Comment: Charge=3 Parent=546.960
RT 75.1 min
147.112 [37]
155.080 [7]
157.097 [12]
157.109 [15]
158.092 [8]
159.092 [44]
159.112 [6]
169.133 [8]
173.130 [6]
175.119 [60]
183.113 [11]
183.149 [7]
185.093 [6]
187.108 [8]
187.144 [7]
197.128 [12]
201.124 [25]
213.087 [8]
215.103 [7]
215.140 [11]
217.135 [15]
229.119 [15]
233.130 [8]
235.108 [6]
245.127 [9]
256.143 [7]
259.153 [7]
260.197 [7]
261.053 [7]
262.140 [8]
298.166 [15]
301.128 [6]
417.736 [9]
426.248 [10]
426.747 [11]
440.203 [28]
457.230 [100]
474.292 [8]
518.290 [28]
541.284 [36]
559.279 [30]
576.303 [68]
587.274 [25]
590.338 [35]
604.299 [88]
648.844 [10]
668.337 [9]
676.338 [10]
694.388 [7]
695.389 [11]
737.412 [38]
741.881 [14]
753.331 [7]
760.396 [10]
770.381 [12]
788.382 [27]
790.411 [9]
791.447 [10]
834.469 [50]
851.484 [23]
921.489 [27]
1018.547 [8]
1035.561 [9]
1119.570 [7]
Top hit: RWNFPSPFYRLR
Match confidence: firm, 99%
Molecular formula: C79H111N23O16; Monoisotopic mass: 1637.8579 Da; Explained intensity: 70%; Bonds covered: 7 of 11; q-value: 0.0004; Taxon: Equus caballus; Observed mass: 1637.858 Da; Order taken from the database: P5-S6, P7-R10
Annotation:
m/z 157.097: internal PS-CO
m/z 157.109: y1-H2O
m/z 158.092: y1-NH3
m/z 159.092: Imm-W
m/z 175.119: y1
m/z 185.093: internal PS
m/z 217.135: internal FP-CO
m/z 229.119: b3(2+)
m/z 245.127: internal FP
m/z 301.128: internal WN
m/z 417.736: y6-NH3(2+)
m/z 426.248: y6(2+)
m/z 426.747: y6(2+)+i
m/z 440.203: b3-NH3
m/z 457.230: b3
m/z 518.290: y8(2+)
m/z 541.284: precursor-NH3(3+)
m/z 576.303: a4
m/z 587.274: b4-NH3
m/z 590.338: y4-NH3
m/z 604.299: b4
m/z 648.844: y10(2+)
m/z 676.338: b10(2+)
m/z 737.412: y5-NH3
m/z 741.881: y11(2+)
m/z 788.382: b6
m/z 834.469: y6-NH3
m/z 851.484: y6
m/z 921.489: y7-NH3
m/z 1018.547: y8-NH3

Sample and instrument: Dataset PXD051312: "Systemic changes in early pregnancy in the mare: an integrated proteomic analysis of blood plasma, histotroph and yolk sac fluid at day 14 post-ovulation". The sample derives from Equus caballus. The proteins underwent trypsin digestion. Note that fragmentation was by HCD.